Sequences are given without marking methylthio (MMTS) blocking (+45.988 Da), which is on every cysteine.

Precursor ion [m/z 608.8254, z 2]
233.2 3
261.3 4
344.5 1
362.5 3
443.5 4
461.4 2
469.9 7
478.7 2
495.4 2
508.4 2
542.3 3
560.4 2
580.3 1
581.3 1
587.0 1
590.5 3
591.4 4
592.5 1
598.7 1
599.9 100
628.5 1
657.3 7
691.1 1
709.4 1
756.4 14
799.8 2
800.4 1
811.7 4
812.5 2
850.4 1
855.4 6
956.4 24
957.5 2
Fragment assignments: y4 = 508.4, y5 +C = 657.3, y6 +V = 756.4, y7 +V = 855.4, y8 +T = 956.4, b2 +LF = 261.3, b3 +T = 362.5, b5 +VV = 560.4, y8-H2O^2 = 469.9, b5-H2O = 542.3, a2 = 233.2, precursor-H2O^2 = 599.9, y8 isotope = 957.5
Likeliest peptide: LFTVVCTIFK (very strong)
PTMs: only the fixed ones
Formula: C58H93N11O13S2
Calculated mass: 1215.6396 Da
Precursor error: -2.7 ppm
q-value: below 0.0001
Observed mass: 1215.636 Da

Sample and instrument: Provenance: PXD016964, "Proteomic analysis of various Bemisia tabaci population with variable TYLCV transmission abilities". Sample from Bemisia tabaci. Recorded for this sample: material: whole adult insects; medium: cotton seedlings. The enzyme used for digestion was trypsin. The mass spectrometer used for acquisition was LTQ Orbitrap Velos. MS2 resolution: low (0.5 m/z tolerance).